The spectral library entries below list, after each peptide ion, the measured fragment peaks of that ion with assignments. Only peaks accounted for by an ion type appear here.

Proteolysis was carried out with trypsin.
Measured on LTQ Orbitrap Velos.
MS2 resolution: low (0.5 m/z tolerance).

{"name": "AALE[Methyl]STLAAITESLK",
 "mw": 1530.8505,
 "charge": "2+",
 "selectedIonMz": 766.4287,
 "mass_to_charge": [347.18,458.28,476.25,559.32,569.27,577.32,578.34,690.42,691.42,700.37,701.42,753.36,771.40,814.45,832.45,833.44,842.42,843.37,945.52,946.53,955.53,956.50,1038.55,1046.52,1056.46,1133.57,1134.51],
 "RelativeIntensity": [147,94,372,97,125,686,103,490,128,381,111,255,108,106,1000,245,349,99,371,96,397,100,115,249,326,367,113],
 "ann": ["y3","a5 or y4-H2O","y4","a6 or y5-H2O","b6-H2O","y5","y5 isotope","y6","y6 isotope","b7","b7 isotope","b8-H2O","b8","y8-H2O or a9","y8","y8 isotope","b9","b9 isotope","y9","y9 isotope","b10","b10 isotope","b11-H2O","y10","b11","y11","y11 isotope"]}
Certainty: highly likely

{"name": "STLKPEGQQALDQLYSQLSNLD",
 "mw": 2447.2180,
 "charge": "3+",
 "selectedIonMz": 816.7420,
 "mass_to_charge": [430.27,448.20,520.91,561.37,577.49,634.97,689.40,755.59,776.33,777.45,837.15,841.44,939.44,940.43,944.66,969.47,1001.20,1044.77,1052.50,1092.75,1101.77,1158.29,1162.50,1180.56,1295.50,1296.52],
 "RelativeIntensity": [113,93,131,89,167,155,93,429,383,141,347,100,220,106,224,56,478,256,69,151,1000,147,69,60,123,98],
 "ann": ["b4","y4","b10^2","y5","b11^2","b12^2","y6","b14^2","y7","y7 isotope","b15^2","b8","y8","y8 isotope","b17^2","b9","b18^2","b19^2","y9","b20-H2O^2","b20^2","b21^2","y10-H2O","y10","y11","y11 isotope"]}
Certainty: almost certain